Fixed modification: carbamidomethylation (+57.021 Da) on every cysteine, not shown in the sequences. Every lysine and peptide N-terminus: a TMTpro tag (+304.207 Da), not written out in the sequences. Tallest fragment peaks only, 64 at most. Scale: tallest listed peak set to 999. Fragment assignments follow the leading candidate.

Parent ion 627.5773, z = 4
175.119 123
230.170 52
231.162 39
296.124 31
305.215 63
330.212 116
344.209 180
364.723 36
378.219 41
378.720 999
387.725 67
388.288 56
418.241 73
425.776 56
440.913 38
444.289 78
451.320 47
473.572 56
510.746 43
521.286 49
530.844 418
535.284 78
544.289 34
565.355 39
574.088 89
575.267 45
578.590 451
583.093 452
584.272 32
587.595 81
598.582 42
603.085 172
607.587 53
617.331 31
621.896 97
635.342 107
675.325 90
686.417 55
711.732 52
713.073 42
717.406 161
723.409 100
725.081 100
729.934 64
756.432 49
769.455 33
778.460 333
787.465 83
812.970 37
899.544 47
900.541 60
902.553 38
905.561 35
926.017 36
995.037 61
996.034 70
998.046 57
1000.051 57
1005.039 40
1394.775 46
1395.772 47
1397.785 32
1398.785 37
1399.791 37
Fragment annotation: 175.119 (y1) | 418.241 (y4) | 425.776 (y5²⁺) | 530.844 (y7²⁺) | 231.162 (b1²⁺) | 344.209 (b3²⁺) | 584.272 (b7²⁺) | 565.355 (y8-H3PO4²⁺) | 621.896 (y9-H3PO4²⁺) | 686.417 (y10-H3PO4²⁺) | 729.934 (y11-H3PO4²⁺) | 778.460 (y12-H3PO4²⁺) | 756.432 (b4-H3PO4) | 378.720 (b4-H3PO4²⁺) | 510.746 (b6-H2O²⁺) | 535.284 (b7-H3PO4²⁺) | 575.267 (b7-H2O²⁺) | 675.325 (b9-H3PO4²⁺) | 603.085 (prec-H3PO4⁴⁺) | 305.215 (cleaved tag)
ID: RPES[+79.9663]PSEIS[+79.9663]PIKGSVR (very high, 99%)
Elemental formula: C90[13C]14H179N25[15N]4O37P2; Calculated mass: 2506.2843 Da; Precursor mass error: -1.7 ppm; Backbone bonds with an ion: 7 of 15; Protein: Wings apart-like protein homolog (WAPL, Q7Z5K2); Position in protein: 218-233; Protein's organism: Homo sapiens; Stretches of unproven order: P2-E3, S4-E7, I8-S9, P10-I11, G13-V15

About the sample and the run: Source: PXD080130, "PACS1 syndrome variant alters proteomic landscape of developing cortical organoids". Sample source (organism): Homo sapiens. The sample: material: cortical organoids. Peptides were produced with trypsin as the protease. How were the spectra acquired? On Orbitrap Fusion Lumos, using HCD.